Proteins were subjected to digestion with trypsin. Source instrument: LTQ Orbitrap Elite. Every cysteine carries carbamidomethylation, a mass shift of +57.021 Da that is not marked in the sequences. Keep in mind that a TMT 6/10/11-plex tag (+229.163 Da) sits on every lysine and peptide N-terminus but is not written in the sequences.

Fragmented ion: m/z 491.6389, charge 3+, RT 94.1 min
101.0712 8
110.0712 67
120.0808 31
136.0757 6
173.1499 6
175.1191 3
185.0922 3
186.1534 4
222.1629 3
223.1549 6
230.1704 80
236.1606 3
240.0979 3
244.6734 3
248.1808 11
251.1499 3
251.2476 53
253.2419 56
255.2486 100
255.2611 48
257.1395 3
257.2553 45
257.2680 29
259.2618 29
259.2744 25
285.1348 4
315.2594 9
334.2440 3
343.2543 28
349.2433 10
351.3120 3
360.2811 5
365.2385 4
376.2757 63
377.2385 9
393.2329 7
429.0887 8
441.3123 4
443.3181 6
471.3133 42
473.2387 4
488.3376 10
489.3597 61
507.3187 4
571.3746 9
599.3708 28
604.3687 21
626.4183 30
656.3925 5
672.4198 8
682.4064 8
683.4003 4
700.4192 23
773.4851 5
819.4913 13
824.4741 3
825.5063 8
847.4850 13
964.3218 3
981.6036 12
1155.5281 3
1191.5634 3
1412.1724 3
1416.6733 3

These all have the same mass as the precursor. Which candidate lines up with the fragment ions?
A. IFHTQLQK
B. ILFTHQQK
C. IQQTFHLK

It is C, IQQTFHLK. Series b and y, matched ions: 2 for A, 2 for B and 9 for C.

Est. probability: 0.99
Annotation:
376.2757 → y1
489.3597 → y2
626.4183 → y3
773.4851 → y4
343.2543 → b1
471.3133 → b2
599.3708 → b3
700.4192 → b4
847.4850 → b5
682.4064 → b4-H2O
315.2594 → a1
443.3181 → a2
571.3746 → a3
672.4198 → a4
819.4913 → a5
101.0712 → imm(Q)
110.0712 → imm(H)
120.0808 → imm(F)
230.1704 → cleaved tag